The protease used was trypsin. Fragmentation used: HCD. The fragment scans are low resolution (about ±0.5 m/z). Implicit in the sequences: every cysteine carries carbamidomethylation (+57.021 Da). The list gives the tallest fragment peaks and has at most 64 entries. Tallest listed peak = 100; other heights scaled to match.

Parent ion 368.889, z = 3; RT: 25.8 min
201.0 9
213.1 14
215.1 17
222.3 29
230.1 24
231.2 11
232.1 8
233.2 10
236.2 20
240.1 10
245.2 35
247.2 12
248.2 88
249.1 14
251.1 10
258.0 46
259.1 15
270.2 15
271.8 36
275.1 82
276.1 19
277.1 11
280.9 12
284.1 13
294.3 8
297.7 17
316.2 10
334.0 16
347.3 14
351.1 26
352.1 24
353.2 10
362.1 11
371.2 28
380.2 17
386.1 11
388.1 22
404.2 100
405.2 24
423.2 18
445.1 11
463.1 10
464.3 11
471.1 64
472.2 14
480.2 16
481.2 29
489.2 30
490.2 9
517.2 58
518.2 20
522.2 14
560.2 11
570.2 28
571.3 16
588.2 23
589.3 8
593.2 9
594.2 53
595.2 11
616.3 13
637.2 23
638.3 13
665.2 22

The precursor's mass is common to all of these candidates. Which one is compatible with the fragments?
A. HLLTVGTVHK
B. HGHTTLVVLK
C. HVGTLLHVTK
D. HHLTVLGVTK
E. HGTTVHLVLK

D. Matched b and y ions by option: 6 for A, 4 for B, 5 for C, 15 for D and 6 for E.

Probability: 99%
Peak assignments:
230.1,y_2-H2O
245.2,b_4^2+
248.2,y_2
275.1,b_2
351.1,b_6^2+
388.1,b_3
404.2,y_4
405.2,y_4 M+1
471.1,b_4-H2O
472.2,b_4-H2O M+1
489.2,b_4
490.2,b_4 M+1
517.2,y_5
518.2,y_5 M+1
588.2,b_5
589.3,b_5 M+1
616.3,y_6